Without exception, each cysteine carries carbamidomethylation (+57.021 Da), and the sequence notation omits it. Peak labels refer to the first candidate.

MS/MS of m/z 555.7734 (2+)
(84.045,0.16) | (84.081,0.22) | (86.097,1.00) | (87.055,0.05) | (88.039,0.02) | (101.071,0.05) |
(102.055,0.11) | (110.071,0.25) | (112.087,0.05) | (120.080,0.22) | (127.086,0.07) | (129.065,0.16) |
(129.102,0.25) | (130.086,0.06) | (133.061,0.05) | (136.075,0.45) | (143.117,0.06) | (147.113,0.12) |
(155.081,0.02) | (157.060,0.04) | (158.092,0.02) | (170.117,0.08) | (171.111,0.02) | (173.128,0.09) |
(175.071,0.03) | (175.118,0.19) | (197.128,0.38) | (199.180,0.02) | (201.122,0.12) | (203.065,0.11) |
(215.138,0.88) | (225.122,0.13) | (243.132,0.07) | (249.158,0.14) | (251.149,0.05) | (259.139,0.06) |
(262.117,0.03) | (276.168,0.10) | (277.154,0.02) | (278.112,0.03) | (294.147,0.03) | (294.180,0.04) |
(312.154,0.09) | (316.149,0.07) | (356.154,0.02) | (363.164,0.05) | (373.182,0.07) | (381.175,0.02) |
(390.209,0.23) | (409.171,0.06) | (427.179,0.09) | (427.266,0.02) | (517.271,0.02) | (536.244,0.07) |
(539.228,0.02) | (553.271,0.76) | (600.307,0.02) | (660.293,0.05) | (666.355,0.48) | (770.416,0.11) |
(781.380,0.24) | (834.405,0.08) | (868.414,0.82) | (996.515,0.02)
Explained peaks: 175.118: y1 | 276.168: y2 | 390.209: y3 | 553.271: y4 | 666.355: y5 | 781.380: y6 | 868.414: y7 | 243.132: b2 | 158.092: y1-NH3 | 259.139: y2-NH3 | 373.182: y3-NH3 | 536.244: y4-NH3 | 225.122: b2-H2O | 312.154: b3-H2O | 427.179: b4-H2O | 102.055: a1 | 215.138: a2 | 173.128: IS-CO internal | 175.071: SD-CO internal | 201.122: IS internal | 203.065: SD internal | 249.158: IY-CO internal | 277.154: IY internal | 278.112: YN internal | 316.149: ISD internal | 84.045: imm E-H2O | 86.097: imm L/I | 87.055: imm N | 88.039: imm D | 112.087: imm R-NH3 | 136.075: imm Y
Proposed sequence: EISDIYNTR
How sure: very high
PTMs: none; Mass error: -2.7 ppm; Explained intensity: 71%

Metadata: The material is from Mytilus edulis. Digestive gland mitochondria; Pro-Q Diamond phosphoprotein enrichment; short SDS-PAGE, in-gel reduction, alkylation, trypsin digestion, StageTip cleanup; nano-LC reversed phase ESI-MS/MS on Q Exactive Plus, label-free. Digestion protease: trypsin.